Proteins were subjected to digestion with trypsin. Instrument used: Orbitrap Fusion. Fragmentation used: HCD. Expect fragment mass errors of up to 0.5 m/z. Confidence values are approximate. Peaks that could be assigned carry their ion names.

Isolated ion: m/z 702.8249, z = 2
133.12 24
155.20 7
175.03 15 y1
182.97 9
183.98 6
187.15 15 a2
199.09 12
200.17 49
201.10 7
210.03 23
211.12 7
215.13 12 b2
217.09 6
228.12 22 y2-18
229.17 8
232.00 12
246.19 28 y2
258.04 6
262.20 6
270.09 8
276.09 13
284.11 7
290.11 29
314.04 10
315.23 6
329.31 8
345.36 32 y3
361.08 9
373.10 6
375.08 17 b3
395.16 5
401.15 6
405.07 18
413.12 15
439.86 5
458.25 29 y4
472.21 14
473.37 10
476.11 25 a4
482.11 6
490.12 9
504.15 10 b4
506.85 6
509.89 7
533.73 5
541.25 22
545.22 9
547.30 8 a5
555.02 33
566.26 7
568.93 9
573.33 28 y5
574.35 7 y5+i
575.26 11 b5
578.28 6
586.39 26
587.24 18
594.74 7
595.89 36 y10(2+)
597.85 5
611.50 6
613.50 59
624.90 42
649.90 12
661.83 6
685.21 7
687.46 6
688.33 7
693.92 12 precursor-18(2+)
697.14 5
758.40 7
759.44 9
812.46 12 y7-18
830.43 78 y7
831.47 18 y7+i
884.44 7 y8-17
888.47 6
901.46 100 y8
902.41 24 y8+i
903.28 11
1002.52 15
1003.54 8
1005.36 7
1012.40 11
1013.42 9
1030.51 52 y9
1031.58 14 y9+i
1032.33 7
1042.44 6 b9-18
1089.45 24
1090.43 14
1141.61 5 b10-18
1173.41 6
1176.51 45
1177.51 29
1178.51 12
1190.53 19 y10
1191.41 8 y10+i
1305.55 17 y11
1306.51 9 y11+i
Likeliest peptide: VDC(cam)EAEQDIVAR
How sure: 99%
Alternatives: -
PTMs: carbamidomethylation on C3
Cleavages seen: 10 of 11
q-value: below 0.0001
Neutral mass: 1403.635 Da